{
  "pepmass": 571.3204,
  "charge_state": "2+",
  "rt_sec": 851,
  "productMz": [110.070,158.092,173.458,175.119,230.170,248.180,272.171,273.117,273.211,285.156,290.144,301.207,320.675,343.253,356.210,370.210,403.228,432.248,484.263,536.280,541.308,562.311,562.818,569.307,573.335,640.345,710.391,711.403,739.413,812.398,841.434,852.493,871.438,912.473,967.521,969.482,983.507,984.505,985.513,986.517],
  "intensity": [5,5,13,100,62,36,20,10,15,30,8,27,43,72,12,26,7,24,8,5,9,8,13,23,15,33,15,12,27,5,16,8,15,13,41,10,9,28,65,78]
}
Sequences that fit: {"[+229.1629]-AMHAVIDR": "99%"}
Modified residues: a TMT 6/10/11-plex tag on the N-terminus
Calculated monoisotopic mass: 1140.6277 Da
Intensity explained: 55%
Bond coverage: 7 of 7
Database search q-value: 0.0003
From protein: Ribulose bisphosphate carboxylase large chain (rbcL, O03042)
Protein positions: 296-303
Species: Arabidopsis thaliana
Neutral mass: 1140.626 Da
Ions assigned:
mz,ion
110.070,Imm-H
158.092,y1-NH3
175.119,y1
230.170,tag ion
273.117,y2-NH3
273.211,a1
290.144,y2
301.207,b1
320.675,b4++
370.210,b5++
403.228,y3
432.248,b2
484.263,b7++
541.308,a3
562.311,p-H2O++
569.307,b3
573.335,y5
640.345,b4
710.391,y6
739.413,b5
841.434,y7
852.493,b6
967.521,b7

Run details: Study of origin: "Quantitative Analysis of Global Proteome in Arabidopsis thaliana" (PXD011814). Species of origin: Arabidopsis thaliana. Experimental condition: material: seedling. Proteolytic enzyme: trypsin. MS2 spectra: HCD, acquired on Q Exactive.